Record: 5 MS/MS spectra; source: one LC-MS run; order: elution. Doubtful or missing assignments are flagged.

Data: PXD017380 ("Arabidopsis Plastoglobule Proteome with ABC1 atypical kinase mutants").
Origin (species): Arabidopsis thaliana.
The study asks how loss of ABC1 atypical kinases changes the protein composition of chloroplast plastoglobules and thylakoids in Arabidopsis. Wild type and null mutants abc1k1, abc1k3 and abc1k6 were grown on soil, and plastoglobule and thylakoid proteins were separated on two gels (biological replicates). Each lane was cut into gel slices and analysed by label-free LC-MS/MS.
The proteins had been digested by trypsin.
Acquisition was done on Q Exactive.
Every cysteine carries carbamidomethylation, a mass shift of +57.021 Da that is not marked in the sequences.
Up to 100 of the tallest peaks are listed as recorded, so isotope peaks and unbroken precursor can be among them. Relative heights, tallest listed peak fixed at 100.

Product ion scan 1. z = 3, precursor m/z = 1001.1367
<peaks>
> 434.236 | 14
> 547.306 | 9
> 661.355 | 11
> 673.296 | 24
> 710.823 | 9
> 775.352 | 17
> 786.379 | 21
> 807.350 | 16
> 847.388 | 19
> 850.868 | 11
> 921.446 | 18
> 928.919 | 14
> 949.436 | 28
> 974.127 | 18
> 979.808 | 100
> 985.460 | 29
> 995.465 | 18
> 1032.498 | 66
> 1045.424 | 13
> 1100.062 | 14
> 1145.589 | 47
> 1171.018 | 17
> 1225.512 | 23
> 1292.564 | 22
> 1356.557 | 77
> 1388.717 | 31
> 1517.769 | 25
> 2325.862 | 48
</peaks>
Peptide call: TREGNDLYM(ox)EMKESGVINEQNLAESK
Posterior probability: 40%
Alternative assignments: TREGNDLYM(ox)EMKESGVINEQNIAESK - 40%
I/L variants: identical fragment masses.
Precursor neutral mass: 3000.388 Da
Matched peaks (best match):
- y5+, 547.306
- y6+, 661.355
- b6+, 673.296
- b7+, 786.379
- b13++, 807.350
- b14++, 850.868
- a8+, 921.446
- b16++, 928.919
- b8+, 949.436
- precursor-CH4SO+++, 979.808
- b17++, 985.460
- precursor-NH3+++, 995.465
- y9+, 1032.498
- y10+, 1145.589
- b20++, 1171.018
- b10+, 1225.512
- b11-CH4SO+, 1292.564
- b11+, 1356.557
- y13+, 1388.717
- y14+, 1517.769

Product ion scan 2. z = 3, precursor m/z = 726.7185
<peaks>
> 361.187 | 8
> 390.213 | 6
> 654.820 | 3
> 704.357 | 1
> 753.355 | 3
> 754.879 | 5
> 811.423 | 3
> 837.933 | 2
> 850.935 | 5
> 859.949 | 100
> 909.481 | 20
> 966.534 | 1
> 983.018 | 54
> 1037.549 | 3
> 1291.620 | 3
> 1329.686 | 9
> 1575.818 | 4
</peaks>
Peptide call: NVFVPLTVGGGIRDFTDASGR
Posterior probability: 90%
Cleavages seen: 9 of 20
Precursor neutral mass: 2177.134 Da
Matched peaks:
- b3+, 361.187
- y4+, 390.213
- y13++, 654.820
- y14++, 704.357
- y7+, 753.355
- y15++, 754.879
- y16++, 811.423
- y17-H2O++, 850.935
- y17++, 859.949
- y18++, 909.481
- b10-H2O+, 966.534
- y19++, 983.018
- y13-NH3+, 1291.620

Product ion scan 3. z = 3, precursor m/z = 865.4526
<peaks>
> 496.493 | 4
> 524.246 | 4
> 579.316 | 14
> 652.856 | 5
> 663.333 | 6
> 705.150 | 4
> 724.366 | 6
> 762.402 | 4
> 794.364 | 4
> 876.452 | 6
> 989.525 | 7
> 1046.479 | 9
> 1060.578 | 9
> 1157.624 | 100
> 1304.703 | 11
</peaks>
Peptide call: LYQMQQNGTLLFPAINVNDSVTK
Posterior probability: 90%
Cleavages seen: 7 of 22
Precursor neutral mass: 2593.336 Da
Matched peaks:
- y11++, 579.316
- y12++, 652.856
- y6+, 663.333
- y7+, 762.402
- y8+, 876.452
- y9+, 989.525
- b9-H2O+, 1046.479
- y10+, 1060.578
- y11+, 1157.624
- y12+, 1304.703

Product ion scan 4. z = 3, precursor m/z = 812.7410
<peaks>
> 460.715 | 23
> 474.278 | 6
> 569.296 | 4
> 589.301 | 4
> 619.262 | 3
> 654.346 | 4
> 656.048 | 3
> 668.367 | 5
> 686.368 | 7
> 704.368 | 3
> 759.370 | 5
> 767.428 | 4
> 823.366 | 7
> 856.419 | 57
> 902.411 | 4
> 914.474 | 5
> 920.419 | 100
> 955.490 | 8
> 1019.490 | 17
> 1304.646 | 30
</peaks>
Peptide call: LGSEVTVVEFAGDIVPSM(ox)DGEIR
Posterior probability: 90%
Cleavages seen: 6 of 22
Protein's organism: Arabidopsis thaliana
Precursor neutral mass: 2435.201 Da
Matched peaks:
- y8++, 460.715
- b6-H2O+, 569.296
- y5+, 589.301
- b7-H2O+, 668.367
- b7+, 686.368
- y7-CH4SO+, 759.370
- b8-H2O+, 767.428
- y7+, 823.366
- y8-CH4SO+, 856.419
- y8-H2O+, 902.411
- y8+, 920.419
- y9-CH4SO+, 955.490
- y9+, 1019.490
- b13+, 1304.646

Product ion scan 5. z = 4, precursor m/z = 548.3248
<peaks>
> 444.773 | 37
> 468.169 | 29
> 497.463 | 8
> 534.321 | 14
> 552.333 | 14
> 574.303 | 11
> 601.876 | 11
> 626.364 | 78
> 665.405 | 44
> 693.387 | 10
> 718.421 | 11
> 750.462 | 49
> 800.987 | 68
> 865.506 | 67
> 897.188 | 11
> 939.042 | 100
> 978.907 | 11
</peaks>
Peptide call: LSIFETGIKVVDLLAPYRR
Posterior probability: 90%
Cleavages seen: 6 of 18
Protein's organism: Arabidopsis thaliana
Precursor neutral mass: 2189.270 Da
Matched peaks:
- y7++, 444.773
- y14+++, 534.321
- y16+++, 626.364
- y11++, 665.405
- y13++, 750.462
- y14++, 800.987
- y15++, 865.506
- y16++, 939.042